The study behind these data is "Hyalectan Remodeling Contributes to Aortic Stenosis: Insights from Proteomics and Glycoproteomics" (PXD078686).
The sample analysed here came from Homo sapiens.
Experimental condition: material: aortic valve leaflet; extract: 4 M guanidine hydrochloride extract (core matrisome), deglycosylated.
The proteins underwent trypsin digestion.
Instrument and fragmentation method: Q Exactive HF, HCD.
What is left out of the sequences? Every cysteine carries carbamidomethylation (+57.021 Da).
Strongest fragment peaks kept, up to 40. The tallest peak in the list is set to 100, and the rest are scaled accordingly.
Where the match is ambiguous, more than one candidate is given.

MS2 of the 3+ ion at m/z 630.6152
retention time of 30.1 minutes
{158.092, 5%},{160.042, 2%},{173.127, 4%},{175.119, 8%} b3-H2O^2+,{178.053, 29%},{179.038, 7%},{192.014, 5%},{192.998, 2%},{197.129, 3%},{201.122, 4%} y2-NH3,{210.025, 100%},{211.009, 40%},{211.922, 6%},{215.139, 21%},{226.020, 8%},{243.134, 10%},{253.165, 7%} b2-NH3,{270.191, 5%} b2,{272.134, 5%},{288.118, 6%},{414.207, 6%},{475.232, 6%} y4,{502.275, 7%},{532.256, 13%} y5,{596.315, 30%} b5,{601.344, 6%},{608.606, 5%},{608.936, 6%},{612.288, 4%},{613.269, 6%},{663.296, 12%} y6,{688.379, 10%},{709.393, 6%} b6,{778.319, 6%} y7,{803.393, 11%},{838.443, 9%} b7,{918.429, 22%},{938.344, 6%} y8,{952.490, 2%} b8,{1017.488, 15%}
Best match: LRPNDIENCDMGPCAK (99%)
PTMs: only the fixed ones; Elemental formula: C75H124N24O27S3; Error: +0.4 ppm; Share of listed intensity explained: 25%; Bond coverage: 9 of 15; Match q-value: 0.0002; Protein match: Thrombospondin type-1 domain-containing protein 4 (THSD4, Q6ZMP0); Position in protein: 780-795; Organism: Homo sapiens; Measured neutral mass: 1888.824 Da; Residues whose order the peaks leave open: L1-R2, P3-D5, P13-K16